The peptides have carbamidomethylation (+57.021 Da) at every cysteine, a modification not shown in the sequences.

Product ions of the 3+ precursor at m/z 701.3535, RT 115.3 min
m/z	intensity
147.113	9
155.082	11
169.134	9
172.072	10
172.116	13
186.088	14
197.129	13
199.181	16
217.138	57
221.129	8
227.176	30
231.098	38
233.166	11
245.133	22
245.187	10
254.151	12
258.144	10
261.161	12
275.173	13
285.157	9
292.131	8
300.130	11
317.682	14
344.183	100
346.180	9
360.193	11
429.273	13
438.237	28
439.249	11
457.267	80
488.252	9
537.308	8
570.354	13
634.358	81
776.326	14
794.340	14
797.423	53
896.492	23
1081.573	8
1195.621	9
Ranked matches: {"MLTFDDAINGQVYPVYQK": "99%"}
Monoisotopic mass: 2101.0190 Da
Explained intensity: 55%
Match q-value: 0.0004
Protein: NodB homology domain-containing protein (NEMVEDRAFT_v1g140878, A7T0W4)
Stretches of unproven order: M1-L2, F4-A7, G10-Q11
Annotation:
147.113	9	y(1)
155.082	11	unknown
169.134	9	internal PV-CO
172.072	10	internal NG
172.116	13	unknown
186.088	14	internal GQ
197.129	13	internal PV
199.181	16	unknown
217.138	57	a(2)
221.129	8	unknown
227.176	30	unknown
231.098	38	unknown
233.166	11	unknown
245.133	22	b(2)
245.187	10	unknown
254.151	12	unknown
258.144	10	y(2)-NH3
261.161	12	unknown
275.173	13	y(2)
285.157	9	internal ING
292.131	8	internal YQ
300.130	11	internal NGQ
317.682	14	y(5)^2+
344.183	100	unknown
346.180	9	b(3)
360.193	11	internal VYP
429.273	13	unknown
438.237	28	y(3)
439.249	11	unknown
457.267	80	unknown
488.252	9	internal QVYP
537.308	8	y(4)
570.354	13	unknown
634.358	81	y(5)
776.326	14	b(7)-H2O
794.340	14	b(7)
797.423	53	y(6)
896.492	23	y(7)
1081.573	8	y(9)
1195.621	9	y(10)

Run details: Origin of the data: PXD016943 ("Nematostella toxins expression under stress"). The origin of the sample is Nematostella vectensis. Three female polyps per tube frozen in liquid nitrogen, lysed in 8 M urea/400 mM ammonium bicarbonate, centrifuged, BCA assay; 10 µg protein analysed by LC-MS/MS on Q Exactive Plus, label-free quantification, technical triplicates. Conditions of this sample: material: whole polyps (3 females pooled); strain: North Carolina population; treatment: control (20 °C, normal conditions). Proteins were proteolysed with trypsin. MS/MS fragmentation: HCD.